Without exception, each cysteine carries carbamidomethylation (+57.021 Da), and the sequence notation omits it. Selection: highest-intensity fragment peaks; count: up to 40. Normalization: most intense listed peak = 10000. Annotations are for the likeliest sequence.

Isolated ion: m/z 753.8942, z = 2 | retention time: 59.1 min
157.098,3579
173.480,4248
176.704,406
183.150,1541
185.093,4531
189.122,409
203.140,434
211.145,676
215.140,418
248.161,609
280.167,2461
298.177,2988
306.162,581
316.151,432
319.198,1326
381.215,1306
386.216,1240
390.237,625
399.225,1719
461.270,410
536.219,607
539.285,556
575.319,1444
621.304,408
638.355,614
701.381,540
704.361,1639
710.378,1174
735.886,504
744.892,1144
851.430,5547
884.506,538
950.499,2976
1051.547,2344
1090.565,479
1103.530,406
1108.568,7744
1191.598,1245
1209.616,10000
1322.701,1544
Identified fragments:
248.161,y2 +TK
319.198,y3 +A
390.237,y4 +A
461.270,y5 +A
575.319,y6 +N
704.361,y7 +E
851.430,y8 +F
950.499,y9 +V
1051.547,y10 +T
1108.568,y11 +G
1209.616,y12 +T
1322.701,y13 +I
710.378,y14^2+ +P
185.093,b2 +SP
298.177,b3 +I
399.225,b4 +T
1090.565,y11-18
1191.598,y12-18
701.381,y14-18^2+
280.167,b3-18
381.215,b4-18
539.285,b6-18
638.355,b7-18
157.098,a2
744.892,parent-18^2+
183.150,internal PI-28
211.145,internal PI
215.140,internal IT
Peptide matches:
1. SPITGTVFENAAATK (99%)
Modifications: none; Elemental formula: C66H107N17O23; Mass error: +0.8 ppm; Share of listed intensity explained: 86%; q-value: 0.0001; Protein: Reductase, iron-sulfur binding subunit, putative (DVU_1289, Q72CJ4); Species: Nitratidesulfovibrio vulgaris; Precursor neutral mass: 1505.774 Da; Order not fixed by the main ion series: T14-K15

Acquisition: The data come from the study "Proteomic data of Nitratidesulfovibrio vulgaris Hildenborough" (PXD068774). The sample was obtained from Nitratidesulfovibrio vulgaris str. Hildenborough. Digestion enzyme: trypsin. Measured on Orbitrap Fusion (HCD).